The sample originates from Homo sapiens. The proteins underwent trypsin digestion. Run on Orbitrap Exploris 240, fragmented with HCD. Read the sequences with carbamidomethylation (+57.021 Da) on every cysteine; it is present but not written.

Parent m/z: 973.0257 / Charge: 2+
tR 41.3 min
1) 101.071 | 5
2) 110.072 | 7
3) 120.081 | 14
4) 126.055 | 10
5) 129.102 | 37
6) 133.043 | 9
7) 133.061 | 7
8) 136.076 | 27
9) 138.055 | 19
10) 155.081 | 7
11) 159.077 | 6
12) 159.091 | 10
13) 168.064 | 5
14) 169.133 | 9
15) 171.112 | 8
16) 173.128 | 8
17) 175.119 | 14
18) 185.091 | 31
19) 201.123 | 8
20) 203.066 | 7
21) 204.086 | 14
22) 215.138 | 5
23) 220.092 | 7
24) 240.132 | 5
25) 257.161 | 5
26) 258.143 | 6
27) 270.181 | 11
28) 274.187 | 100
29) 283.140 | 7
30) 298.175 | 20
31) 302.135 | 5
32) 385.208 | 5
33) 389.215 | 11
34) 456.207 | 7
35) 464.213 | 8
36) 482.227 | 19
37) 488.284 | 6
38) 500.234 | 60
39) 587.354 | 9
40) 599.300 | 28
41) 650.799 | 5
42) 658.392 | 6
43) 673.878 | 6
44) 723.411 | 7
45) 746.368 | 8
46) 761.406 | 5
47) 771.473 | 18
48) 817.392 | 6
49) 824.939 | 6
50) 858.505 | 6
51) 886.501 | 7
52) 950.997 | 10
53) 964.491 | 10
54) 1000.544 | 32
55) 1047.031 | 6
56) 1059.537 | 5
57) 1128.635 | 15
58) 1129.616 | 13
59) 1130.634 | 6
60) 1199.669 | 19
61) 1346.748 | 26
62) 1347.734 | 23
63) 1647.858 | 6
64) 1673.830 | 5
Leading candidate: [+26.0157]-TGISDVFAKNDLAVVDVR, 90%
Modifications: an acetaldehyde adduct on the N-terminus
Calculated mass: 1944.0316 Da
Precursor mass error: +2.7 ppm
Intensity explained: 65%
Protein: Nucleolin (NCL, P19338)
Residues the ladder does not order: T1-G2
Fragment matches:
- 120.081: immonium F
- 171.112: int. GI
- 173.128: int. IS-CO
- 175.119: y_1
- 185.091: b_2
- 201.123: int. IS
- 203.066: int. SD
- 240.132: int. GIS-H2O
- 257.161: y_2-NH3
- 258.143: int. GIS
- 270.181: a_3
- 274.187: y_2
- 298.175: b_3
- 302.135: int. SDV
- 385.208: b_4
- 389.215: y_3
- 482.227: b_5-H2O
- 488.284: y_4
- 500.234: b_5
- 587.354: y_5
- 599.300: b_6
- 658.392: y_6
- 673.878: y_12++
- 723.411: y_13++
- 746.368: b_7
- 771.473: y_7
- 886.501: y_8
- 964.491: precursor-NH3++
- 1000.544: y_9
- 1059.537: b_10
- 1128.635: y_10
- 1199.669: y_11
- 1346.748: y_12
- 1647.858: y_15